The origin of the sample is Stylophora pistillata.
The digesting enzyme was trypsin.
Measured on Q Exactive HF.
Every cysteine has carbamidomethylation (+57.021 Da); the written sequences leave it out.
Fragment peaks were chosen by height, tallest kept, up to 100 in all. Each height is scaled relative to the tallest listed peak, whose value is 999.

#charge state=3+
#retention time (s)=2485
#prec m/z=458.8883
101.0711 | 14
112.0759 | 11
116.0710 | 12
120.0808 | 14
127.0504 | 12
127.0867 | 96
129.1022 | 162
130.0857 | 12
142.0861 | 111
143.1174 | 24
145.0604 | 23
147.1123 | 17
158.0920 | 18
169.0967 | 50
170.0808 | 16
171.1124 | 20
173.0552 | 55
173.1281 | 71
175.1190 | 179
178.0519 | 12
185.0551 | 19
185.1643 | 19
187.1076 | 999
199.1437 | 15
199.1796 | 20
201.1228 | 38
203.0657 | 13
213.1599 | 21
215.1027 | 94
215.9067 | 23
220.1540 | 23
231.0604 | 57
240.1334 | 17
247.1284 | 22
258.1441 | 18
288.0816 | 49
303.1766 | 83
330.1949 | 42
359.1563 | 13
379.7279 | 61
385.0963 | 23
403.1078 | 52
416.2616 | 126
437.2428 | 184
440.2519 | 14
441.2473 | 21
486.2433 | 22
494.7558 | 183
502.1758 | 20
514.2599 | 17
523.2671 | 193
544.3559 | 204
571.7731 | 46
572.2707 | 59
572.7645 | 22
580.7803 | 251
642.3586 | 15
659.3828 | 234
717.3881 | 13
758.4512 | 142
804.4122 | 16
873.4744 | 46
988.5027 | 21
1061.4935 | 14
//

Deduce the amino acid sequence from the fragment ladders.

Taking the precursor at m/z 458.8883 with its charge of 3+, we get a neutral mass of 1373.643 Da.

y ions, from the C-terminus, starting at water plus a proton (19.018):
y1 175.1190: +156.1012 = R
y2 303.1766: +128.0576 = Q
y3 416.2616: +113.0850 = L/I
y4 544.3559: +128.0943 = K
y5 659.3828: +115.0269 = D
y6 758.4512: +99.0684 = V
y7 873.4744: +115.0232 = D
y8 988.5027: +115.0283 = possibly D
From the final y ion to the full peptide (MH+): 386.15 = residues left unassigned

b ions in order from the N-terminus, measured from a proton (1.007):
b2 215.1027: +214.0954 = a gap consistent with D + V
b? 502.1758: +287.0731 = residues left unassigned

Given the precursor mass, the b ion at 215.1027 and the y ion at 988.5027 break bonds that are 172.05 apart: a gap consistent with D + G

Reading, N- to C-terminus: {214.0954}{172.05}{115.0283}DVDKLQR (unresolved stretches are given as masses). L stands for leucine or isoleucine, which have the same mass.

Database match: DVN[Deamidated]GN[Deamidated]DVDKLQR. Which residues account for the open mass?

214.0954 Da is DV, whose residues add up to 214.095.
172.05 Da is N[Deamidated]G, whose residues add up to 172.048.
115.0283 Da is N[Deamidated], whose residues add up to 115.027.
Calculated mass 1373.642 Da; observed 1373.643 Da.

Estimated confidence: 99%
Peak assignments: 101.0711 [immonium Q]; 145.0604 [int N[Deamidated]G-CO]; 158.0920 [y1-NH3]; 173.0552 [int N[Deamidated]G]; 175.1190 [y1]; 187.1076 [a2]; 203.0657 [int N[Deamidated]D-CO]; 215.1027 [b2]; 231.0604 [int N[Deamidated]D]; 288.0816 [int N[Deamidated]GN[Deamidated]]; 303.1766 [y2]; 330.1949 [y5++]; 379.7279 [y6++]; 403.1078 [int N[Deamidated]GN[Deamidated]D]; 416.2616 [y3]; 437.2428 [y7++]; 486.2433 [y8-NH3++]; 494.7558 [y8++]; 502.1758 [b5]; 514.2599 [y9-H2O++]; 523.2671 [y9++]; 544.3559 [y4]; 571.7731 [y10-H2O++]; 572.2707 [y10-NH3++]; 580.7803 [y10++]; 642.3586 [y5-NH3]; 659.3828 [y5]; 758.4512 [y6]; 873.4744 [y7]; 988.5027 [y8]